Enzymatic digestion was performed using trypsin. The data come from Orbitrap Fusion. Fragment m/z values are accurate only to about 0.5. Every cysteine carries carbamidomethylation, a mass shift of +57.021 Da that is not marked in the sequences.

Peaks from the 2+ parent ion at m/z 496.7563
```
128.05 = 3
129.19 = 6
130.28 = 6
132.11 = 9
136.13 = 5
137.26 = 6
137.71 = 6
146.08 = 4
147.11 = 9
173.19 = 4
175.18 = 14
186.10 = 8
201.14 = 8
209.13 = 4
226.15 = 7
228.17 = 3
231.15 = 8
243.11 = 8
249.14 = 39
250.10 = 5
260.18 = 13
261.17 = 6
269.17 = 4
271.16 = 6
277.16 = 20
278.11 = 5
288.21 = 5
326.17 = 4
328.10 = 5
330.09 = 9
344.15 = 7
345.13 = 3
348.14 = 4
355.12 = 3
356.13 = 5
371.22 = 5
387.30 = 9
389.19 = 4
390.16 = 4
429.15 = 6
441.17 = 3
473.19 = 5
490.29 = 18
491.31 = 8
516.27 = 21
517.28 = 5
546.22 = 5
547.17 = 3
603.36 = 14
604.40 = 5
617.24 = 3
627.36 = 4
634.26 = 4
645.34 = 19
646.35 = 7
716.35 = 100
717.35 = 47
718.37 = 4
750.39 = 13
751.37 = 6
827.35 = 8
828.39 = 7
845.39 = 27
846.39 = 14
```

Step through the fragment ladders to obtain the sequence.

At charge 2+, a precursor m/z of 496.7563 gives a neutral mass of 991.498 Da.

y-ion ladder, read starting at the C-terminus, from H2O plus a proton (19.018):
y1 175.18: +156.16 = R
y2 288.21: +113.03 = L/I
y3 387.30: +99.09 = V
y4 516.27: +128.97 = E
y5 645.34: +129.07 = E
y6 716.35: +71.01 = A
y7 845.39: +129.04 = E
MH+ minus the last y ion: 147.12 = F

For the b series, read from the N-terminus and start from a proton (1.007):
b2 277.16: +276.15 = a gap that could be E + F, or E + M(+15.99), or L/I + Y
b3 348.14: +70.98 = A

The sequence assigned to this spectrum is FEAEEVLR, and its computed mass is 991.497 Da. Caveat: nothing in these steps tells L from I.

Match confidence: 0.99
Ion assignments: [(175.18, "y1"), (288.21, "y2"), (387.30, "y3"), (516.27, "y4"), (645.34, "y5"), (716.35, "y6"), (845.39, "y7"), (277.16, "b2"), (348.14, "b3"), (271.16, "y2-NH3"), (627.36, "y5-H2O"), (827.35, "y7-H2O"), (330.09, "b3-H2O"), (249.14, "a2"), (517.28, "y4 13C"), (646.35, "y5 13C"), (717.35, "y6 13C"), (846.39, "y7 13C")]